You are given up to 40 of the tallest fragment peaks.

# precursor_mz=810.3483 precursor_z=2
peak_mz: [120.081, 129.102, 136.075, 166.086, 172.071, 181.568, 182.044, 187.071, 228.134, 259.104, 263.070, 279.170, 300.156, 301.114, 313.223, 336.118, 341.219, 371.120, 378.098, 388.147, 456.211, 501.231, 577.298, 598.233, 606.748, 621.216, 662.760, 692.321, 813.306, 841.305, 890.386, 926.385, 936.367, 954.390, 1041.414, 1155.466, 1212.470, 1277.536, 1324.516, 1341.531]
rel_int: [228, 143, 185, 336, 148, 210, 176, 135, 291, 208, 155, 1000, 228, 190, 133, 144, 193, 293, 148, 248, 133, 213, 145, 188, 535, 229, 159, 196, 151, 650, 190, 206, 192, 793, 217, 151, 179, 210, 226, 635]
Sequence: DM(+15.99)DKDGYISNGELF, very strong
Theoretical neutral mass: 1618.6821 Da; Error: -0.0 ppm; Intensity explained: 78%; Backbone bonds with an ion: 10 of 13; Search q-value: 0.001; Residues whose order the peaks leave open: D1-M2, K4-D5, G6-Y7
Interpreted peaks: 166.09 y1, 279.17 y2, 263.07 b2, 378.10 b3, 621.22 b5, 841.31 b7, 954.39 b8, 1041.41 b9, 1155.47 b10, 1212.47 b11, 606.75 b11²⁺, 1341.53 b12, 890.39 b8-CH4SO, 936.37 b8-H2O, 598.23 b11-NH3²⁺, 1277.54 b12-CH4SO, 1324.52 b12-NH3, 662.76 b12-NH3²⁺, 813.31 a7, 172.07 int(NG), 187.07 int(GE), 259.10 int(SNG), 300.16 int(GEL), 301.11 int(NGE), 336.12 int(DGY), 388.15 int(SNGE), 120.08 imm(F), 136.08 imm(Y)

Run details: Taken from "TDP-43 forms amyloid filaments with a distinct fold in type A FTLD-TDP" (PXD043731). The sample under study is from Homo sapiens. The digesting enzyme was chymotrypsin. Note that the data were acquired on Orbitrap Eclipse with HCD fragmentation.